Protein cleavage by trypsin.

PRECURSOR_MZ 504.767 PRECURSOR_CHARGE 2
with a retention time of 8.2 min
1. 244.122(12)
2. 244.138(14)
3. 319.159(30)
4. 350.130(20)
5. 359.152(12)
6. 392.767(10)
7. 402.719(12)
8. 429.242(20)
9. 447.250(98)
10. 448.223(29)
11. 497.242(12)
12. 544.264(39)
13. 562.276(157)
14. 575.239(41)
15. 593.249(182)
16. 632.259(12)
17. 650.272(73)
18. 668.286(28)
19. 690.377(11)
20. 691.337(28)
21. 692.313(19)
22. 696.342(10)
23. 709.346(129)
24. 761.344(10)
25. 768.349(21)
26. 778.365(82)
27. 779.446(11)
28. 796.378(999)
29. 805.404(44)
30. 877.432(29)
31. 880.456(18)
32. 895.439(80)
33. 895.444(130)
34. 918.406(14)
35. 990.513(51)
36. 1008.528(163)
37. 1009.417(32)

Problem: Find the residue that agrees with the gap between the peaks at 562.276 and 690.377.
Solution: Peak-to-peak difference 128.101; matches lysine (K), residue mass 128.095.

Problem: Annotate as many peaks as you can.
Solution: 319.159 -> y3, 350.130 -> int SFD, 359.152 -> int DKD, 429.242 -> b4-H2O, 447.250 -> y4, 448.223 -> y8 2+, 544.264 -> y5-H2O, 562.276 -> b5, 690.377 -> b6, 691.337 -> y6-H2O, 692.313 -> y6-NH3, 709.346 -> y6, 778.365 -> y7-H2O, 796.378 -> y7, 805.404 -> b7, 877.432 -> y8-H2O, 895.444 -> y8, 1008.528 -> precursor

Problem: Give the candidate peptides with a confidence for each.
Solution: LVSFDKDGK
Certainty: 99%

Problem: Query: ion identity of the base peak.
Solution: The peak at m/z 796.378 is the ion y7, which here means the last 7 residues (SFDKDGK), charge 1+.

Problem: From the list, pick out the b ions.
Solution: b5, b6 and b7.